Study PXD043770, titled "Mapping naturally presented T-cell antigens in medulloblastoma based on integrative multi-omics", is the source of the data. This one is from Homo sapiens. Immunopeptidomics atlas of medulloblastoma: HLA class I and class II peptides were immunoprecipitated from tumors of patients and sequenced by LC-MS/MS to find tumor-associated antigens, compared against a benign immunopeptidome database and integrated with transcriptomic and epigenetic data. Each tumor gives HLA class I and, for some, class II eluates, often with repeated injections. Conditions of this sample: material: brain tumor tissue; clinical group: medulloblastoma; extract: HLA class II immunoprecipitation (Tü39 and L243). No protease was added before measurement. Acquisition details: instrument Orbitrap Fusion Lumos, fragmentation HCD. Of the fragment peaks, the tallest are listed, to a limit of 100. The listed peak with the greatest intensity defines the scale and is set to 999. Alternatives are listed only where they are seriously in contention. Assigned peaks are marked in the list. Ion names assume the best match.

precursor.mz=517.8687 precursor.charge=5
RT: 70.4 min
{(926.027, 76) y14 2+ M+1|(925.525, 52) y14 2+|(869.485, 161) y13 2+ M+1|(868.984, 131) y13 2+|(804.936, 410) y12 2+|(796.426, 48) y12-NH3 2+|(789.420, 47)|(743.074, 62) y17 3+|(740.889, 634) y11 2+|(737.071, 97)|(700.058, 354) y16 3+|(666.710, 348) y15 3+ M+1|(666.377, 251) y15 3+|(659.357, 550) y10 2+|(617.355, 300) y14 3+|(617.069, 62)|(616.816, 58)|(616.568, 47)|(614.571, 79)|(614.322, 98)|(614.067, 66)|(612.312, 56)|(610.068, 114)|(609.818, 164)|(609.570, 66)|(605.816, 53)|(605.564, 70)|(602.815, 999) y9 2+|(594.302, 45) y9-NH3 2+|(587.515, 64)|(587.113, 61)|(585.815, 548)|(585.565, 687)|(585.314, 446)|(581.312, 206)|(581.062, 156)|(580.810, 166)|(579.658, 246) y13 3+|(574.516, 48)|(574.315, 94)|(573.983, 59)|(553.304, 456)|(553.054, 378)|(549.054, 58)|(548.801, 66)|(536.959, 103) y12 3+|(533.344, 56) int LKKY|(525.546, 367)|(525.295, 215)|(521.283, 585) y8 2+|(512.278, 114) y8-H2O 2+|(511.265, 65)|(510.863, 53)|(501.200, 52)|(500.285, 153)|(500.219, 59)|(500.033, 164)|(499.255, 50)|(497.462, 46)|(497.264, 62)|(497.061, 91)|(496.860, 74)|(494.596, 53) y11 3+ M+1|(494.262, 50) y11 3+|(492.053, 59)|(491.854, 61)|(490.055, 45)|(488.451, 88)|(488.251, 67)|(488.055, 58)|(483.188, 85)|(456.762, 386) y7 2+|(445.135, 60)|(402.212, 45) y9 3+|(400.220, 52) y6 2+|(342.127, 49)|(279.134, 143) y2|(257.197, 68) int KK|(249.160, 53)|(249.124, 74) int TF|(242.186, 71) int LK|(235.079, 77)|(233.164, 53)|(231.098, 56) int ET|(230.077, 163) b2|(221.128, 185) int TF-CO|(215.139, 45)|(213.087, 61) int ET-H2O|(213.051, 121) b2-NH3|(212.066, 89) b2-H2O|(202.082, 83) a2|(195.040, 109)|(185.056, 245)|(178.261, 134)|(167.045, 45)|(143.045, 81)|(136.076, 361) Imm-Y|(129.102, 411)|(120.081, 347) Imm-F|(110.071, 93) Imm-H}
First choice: DNEETFLKKYLYEIARRHPY - very high
Molecular formula: C119H177N31O34
Calculated mass: 2584.3074 Da
Bond coverage: 14 of 19
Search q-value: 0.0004
From protein: Albumin (ALB, P02768)
Position in protein: 153-172
Protein's organism: Homo sapiens
Measured neutral mass: 2584.307 Da
Stretches of unproven order: D1-N2, A15-H18, P19-Y20